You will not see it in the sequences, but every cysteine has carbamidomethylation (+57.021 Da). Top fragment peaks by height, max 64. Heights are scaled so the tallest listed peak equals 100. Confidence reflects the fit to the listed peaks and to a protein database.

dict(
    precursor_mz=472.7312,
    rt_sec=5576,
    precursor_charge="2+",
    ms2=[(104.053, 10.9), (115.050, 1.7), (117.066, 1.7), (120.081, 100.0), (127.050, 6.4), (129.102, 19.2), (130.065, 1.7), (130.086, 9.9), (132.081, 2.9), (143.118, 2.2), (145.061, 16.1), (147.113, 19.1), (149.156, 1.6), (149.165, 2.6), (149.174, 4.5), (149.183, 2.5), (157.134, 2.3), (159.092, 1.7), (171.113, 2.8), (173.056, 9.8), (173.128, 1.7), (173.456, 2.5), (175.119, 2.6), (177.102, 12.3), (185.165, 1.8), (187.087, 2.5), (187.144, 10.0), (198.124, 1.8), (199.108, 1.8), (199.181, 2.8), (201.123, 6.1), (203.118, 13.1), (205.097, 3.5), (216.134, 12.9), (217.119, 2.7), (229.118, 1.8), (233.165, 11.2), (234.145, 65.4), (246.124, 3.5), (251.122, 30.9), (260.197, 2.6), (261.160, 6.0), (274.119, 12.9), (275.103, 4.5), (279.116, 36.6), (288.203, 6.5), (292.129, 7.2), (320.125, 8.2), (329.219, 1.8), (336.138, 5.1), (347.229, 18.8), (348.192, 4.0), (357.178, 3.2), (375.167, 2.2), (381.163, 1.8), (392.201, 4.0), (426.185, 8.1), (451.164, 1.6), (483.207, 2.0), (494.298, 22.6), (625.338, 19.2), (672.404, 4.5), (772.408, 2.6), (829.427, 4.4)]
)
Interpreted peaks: 104.053 = immonium M, 120.081 = immonium F, 129.102 = y1-H2O, 130.086 = y1-NH3, 145.061 = a2, 147.113 = y1, 173.056 = b2, 173.128 = int IS-CO, 177.102 = int GF-CO, 201.123 = int IS, 205.097 = int GF, 216.134 = y2-H2O, 217.119 = y2-NH3, 233.165 = int FI-CO, 234.145 = y2, 251.122 = int FM-CO, 261.160 = int FI, 279.116 = int FM, 292.129 = a3, 320.125 = b3, 329.219 = y3-H2O, 336.138 = int GFM, 347.229 = y3, 348.192 = int FIS, 392.201 = int MFI, 426.185 = int FMF, 451.164 = b4, 483.207 = int GFMF, 494.298 = y4, 625.338 = y5, 772.408 = y6, 829.427 = y7
Assignment: N[+0.9840]GFMFISK
Estimated confidence: confident
Explained intensity: 81%
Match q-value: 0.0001
Protein match: Autotransporter domain-containing protein (HMPREF0397_1414, D5RDX9)
Organism: Fusobacterium nucleatum

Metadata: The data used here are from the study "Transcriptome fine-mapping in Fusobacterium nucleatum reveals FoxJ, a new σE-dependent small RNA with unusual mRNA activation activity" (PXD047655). Material from Fusobacterium nucleatum subsp. nucleatum ATCC 23726 was analysed. Sample conditions: strain: ATCC 23726; material: cells; genome: NZ_CP028109.1. The peptides come from proteins digested with trypsin. Acquired on Orbitrap Fusion with HCD.